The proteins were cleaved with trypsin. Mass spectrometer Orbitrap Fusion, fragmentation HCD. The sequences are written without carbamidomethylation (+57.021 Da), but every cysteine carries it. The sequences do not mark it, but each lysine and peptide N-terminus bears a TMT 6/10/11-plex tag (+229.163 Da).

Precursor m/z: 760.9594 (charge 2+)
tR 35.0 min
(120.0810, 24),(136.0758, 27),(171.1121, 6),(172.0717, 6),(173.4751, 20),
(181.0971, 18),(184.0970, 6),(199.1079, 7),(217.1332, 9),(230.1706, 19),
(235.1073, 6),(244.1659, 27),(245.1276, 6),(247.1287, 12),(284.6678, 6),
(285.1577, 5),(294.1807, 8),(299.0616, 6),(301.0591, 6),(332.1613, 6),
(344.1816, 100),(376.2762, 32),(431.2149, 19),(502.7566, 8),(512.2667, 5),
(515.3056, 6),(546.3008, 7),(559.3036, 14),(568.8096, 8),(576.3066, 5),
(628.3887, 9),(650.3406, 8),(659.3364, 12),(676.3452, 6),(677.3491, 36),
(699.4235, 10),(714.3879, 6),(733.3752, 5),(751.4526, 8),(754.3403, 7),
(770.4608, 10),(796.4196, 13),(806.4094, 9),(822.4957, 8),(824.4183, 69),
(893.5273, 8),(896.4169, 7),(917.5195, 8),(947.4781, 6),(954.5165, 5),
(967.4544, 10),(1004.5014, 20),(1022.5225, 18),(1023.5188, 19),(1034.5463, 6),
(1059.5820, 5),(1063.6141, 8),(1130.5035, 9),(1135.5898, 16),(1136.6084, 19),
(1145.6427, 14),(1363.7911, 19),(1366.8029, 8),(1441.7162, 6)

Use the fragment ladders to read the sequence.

For precursor m/z 760.9594 and charge 2+: neutral mass 1519.904 Da.

For the y series, read from the C-terminus and start from water plus a proton (19.018):
y1 376.2762: +357.2584 = K(+229.16)
y(n) 751.4526: +375.1764 = a gap, not read here
y(n) 822.4957: +71.0431 = A
y(n) 893.5273: +71.0316 = A
y(n) 1063.6141: +170.0868 = a gap (could be A + V, or G + L/I, in either order)
Last y ion to MH+: 457.30 = a gap, not read here

The b ladder begins at 1.007 (a proton) and is read from the N-terminus:
b(n) 515.3056: +514.2983 = a gap (could be E + R, or V + W, after taking off the terminal +229.16, in either order)
b(n) 628.3887: +113.0831 = L/I
b(n) 699.4235: +71.0348 = A
b(n) 770.4608: +71.0373 = A
b(n) 917.5195: +147.0587 = F
b(n) 1145.6427: +228.1232 = a gap (could be D + L/I, or E + V, in either order)
Between the last b ion and the whole peptide (MH+ - H2O): 357.26 = K(+229.16)

From b 515.3056, y 1063.6141 and the neutral mass: 57.00 = G

Partial sequence: <457.30>GLAAF<228.1232>K. Read L as L or I.

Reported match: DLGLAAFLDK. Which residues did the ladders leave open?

457.30: [TMT6plex]-DL, 457.274 by calculation
228.1232: LD, 228.111 by calculation
Its calculated mass is 1519.902 Da, and the precursor gives 1519.904.

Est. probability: 99%
Peak assignments: y1 at 376.2762; y4 at 751.4526; y5 at 822.4957; y6 at 893.5273; y8 at 1063.6141; b3 at 515.3056; b4 at 628.3887; b5 at 699.4235; b6 at 770.4608; b7 at 917.5195; b9 at 1145.6427; imm F at 120.0810; cleaved tag at 230.1706